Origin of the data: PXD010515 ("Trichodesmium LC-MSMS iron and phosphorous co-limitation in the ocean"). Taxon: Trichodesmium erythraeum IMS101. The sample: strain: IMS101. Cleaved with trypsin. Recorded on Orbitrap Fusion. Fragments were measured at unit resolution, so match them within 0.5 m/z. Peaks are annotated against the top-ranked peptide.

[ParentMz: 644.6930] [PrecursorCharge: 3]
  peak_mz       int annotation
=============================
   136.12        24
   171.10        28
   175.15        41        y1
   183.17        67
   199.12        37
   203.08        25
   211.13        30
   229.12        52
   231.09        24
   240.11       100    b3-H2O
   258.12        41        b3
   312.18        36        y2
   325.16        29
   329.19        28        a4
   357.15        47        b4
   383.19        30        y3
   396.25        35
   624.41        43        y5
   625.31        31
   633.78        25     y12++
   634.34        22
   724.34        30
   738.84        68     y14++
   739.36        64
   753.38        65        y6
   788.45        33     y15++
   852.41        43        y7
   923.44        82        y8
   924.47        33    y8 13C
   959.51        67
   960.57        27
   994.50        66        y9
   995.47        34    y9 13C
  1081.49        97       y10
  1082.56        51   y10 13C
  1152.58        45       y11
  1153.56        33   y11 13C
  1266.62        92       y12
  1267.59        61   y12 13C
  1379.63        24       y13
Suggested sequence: GTVVVPINASAAVEQIAHR
Confidence: firm
PTMs: none
Chemical formula: C84H142N26O26
Calculated mass: 1931.0589 Da
Error: -0.9 ppm
Matched intensity: 67%
From protein: Nucleotidyl transferase (Tery_3188, Q10ZL2)
Location: 654-672
Order taken from the database: G1-V3, Q15-I16